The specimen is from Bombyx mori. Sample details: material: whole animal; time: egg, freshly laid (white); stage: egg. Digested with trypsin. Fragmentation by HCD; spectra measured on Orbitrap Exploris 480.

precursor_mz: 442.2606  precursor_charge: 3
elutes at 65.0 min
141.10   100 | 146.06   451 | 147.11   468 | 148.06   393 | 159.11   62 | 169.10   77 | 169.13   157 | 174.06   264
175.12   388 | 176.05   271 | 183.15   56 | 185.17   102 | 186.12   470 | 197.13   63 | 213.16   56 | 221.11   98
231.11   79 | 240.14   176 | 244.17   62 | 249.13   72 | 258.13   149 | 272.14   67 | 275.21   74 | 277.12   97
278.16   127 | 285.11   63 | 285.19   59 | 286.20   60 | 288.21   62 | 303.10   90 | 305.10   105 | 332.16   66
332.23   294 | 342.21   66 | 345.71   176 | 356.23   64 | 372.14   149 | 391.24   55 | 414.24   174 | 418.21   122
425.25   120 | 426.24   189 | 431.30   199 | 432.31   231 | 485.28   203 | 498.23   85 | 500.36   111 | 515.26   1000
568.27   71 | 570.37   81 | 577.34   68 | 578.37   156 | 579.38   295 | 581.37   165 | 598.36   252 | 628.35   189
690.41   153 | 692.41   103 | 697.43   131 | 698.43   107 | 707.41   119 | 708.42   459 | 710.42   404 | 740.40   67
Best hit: AK[Carbamidomethyl]VEIVLPNER (uncertain, 60%); [Carbamidomethyl]-AKVEIVLPNER (outside chance, 10%); something unlisted (outside chance, 30%)
Observed mass: 1323.760 Da
Interpreted peaks under the best match: 175.12 = y1; 240.14 = b2-NH3; 249.13 = y4-H2O(2+); 258.13 = y4(2+); 356.23 = b3; 418.21 = y3; 485.28 = b4; 498.23 = y4-NH3; 515.26 = y4; 570.37 = a5; 598.36 = b5; 628.35 = y5; 697.43 = b6